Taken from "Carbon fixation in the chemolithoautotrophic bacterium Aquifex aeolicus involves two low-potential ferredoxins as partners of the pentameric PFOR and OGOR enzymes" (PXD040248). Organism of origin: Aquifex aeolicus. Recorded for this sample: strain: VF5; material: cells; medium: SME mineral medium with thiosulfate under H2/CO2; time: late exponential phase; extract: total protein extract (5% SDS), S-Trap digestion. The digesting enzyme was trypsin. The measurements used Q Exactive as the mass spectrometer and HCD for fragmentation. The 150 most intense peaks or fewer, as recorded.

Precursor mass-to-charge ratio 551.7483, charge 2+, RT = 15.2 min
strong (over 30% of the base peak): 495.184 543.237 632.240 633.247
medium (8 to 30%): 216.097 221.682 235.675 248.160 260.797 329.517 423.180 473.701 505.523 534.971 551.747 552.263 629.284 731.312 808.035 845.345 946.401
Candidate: GVTNVHC(cam)C(cam)R 99%
Molecular formula: C42H71N17O14S2
Theoretical neutral mass: 1101.4808 Da
Matched intensity: 69%
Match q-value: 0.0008
Taxon: Aquifex aeolicus
Neutral mass: 1101.482 Da
Fragment matches: 216.10: int TN; 423.18: y6^2+; 473.70: y7^2+; 495.18: y3; 543.24: parent-NH3^2+; 551.75: parent^2+; 632.24: y4; 633.25: y4 M+1; 731.31: y5; 845.35: y6; 946.40: y7